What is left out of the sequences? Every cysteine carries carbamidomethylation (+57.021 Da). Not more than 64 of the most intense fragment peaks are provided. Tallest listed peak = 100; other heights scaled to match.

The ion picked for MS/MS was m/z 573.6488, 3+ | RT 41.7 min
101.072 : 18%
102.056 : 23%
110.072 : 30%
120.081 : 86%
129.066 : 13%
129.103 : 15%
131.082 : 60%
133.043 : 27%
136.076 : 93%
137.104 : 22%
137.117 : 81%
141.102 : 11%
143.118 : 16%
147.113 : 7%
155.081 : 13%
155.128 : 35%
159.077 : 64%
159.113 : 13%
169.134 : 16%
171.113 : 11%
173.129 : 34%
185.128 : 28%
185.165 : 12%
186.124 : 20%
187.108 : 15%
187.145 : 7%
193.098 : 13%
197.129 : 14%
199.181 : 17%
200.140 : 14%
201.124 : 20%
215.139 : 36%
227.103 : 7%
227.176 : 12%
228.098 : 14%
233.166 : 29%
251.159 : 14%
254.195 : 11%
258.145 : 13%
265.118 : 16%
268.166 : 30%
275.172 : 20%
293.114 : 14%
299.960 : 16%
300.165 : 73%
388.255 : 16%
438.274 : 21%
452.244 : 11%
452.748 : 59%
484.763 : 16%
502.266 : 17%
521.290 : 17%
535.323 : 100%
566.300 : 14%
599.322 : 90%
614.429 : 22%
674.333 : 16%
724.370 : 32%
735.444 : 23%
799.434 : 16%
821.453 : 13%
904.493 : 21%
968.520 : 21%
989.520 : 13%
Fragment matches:
y1 185.128
y4 502.266
y5 599.322
y5^2 300.165
y7 799.434
b2 159.077
b7 724.370
y2-CH4SO 268.166
y4-CH4SO 438.274
y5-CH4SO 535.323
y7-CH4SO 735.444
b3-H2O 228.098
b9-NH3^2 452.244
b10-H2O 989.520
a2 131.082
ASV internal 258.145
imm E 102.056
Best match: SASVNK[+8.0142]EPVSLPGIM[+15.9949]R[+10.0083] - 0.70 or none of these - 0.30

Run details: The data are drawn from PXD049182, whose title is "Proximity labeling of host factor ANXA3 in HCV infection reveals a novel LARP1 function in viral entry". The sample: organism: Homo sapiens; hepatitis C virus; strain: Huh7.5; material: cell lysate streptavidin pull-down; extract: biotinylated proteins, streptavidin enrichment, in-gel trypsin digest. Proteins were cut into peptides with trypsin. Which instrument and fragmentation? Q Exactive and HCD.